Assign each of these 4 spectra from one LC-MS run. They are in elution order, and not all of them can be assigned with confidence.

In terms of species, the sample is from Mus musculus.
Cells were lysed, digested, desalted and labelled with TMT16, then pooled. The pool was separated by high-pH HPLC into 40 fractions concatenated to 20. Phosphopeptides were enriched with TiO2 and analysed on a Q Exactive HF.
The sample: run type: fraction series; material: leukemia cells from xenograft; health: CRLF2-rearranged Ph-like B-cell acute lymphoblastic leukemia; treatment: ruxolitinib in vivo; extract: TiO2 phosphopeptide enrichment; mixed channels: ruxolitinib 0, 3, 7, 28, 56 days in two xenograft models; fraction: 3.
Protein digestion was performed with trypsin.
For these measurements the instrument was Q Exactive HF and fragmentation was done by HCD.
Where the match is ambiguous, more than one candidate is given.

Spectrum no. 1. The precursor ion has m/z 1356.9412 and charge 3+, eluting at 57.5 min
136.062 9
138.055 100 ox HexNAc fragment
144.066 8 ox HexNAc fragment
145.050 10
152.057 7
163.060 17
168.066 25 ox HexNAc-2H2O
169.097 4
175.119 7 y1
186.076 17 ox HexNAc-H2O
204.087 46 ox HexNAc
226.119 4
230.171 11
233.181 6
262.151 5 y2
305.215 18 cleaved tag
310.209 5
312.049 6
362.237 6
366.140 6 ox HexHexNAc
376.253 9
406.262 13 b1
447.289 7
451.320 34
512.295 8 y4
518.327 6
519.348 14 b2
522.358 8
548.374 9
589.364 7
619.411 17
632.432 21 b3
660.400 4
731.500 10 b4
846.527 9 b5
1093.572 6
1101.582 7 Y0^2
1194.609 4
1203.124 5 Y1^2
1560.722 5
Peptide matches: {"(+304.21)-TILVDNNTWNNTHISR plus an N-glycan near 1865 Da; its composition is open, taking the precursor as the M+2 isotope peak": "90%"}
Observed mass: 4067.802 Da

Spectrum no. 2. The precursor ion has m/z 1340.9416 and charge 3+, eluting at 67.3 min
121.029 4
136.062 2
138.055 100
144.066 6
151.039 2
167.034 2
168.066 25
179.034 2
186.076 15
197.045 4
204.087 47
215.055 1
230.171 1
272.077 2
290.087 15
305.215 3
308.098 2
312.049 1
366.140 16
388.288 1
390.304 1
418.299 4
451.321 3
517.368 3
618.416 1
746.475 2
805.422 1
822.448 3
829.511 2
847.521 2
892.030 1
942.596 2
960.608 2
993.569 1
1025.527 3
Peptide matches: no peptide assigned
Observed mass: 4019.803 Da

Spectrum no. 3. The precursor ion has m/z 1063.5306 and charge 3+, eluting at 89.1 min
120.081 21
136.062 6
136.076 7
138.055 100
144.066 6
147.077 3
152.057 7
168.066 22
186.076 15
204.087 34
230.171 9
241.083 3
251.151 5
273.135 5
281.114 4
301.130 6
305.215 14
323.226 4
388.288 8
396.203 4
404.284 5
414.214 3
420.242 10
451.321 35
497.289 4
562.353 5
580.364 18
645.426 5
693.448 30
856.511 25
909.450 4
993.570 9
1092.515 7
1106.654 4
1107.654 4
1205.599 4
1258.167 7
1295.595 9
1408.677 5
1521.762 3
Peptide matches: unknown
Observed mass: 3187.570 Da

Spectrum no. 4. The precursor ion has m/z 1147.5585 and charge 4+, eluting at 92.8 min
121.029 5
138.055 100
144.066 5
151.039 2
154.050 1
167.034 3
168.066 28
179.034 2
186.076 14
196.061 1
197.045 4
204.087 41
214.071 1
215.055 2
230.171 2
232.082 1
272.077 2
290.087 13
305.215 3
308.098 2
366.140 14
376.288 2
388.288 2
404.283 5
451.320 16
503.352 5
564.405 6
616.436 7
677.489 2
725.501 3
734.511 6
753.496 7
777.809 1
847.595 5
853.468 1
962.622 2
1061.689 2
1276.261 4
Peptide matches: unassigned
Observed mass: 4586.205 Da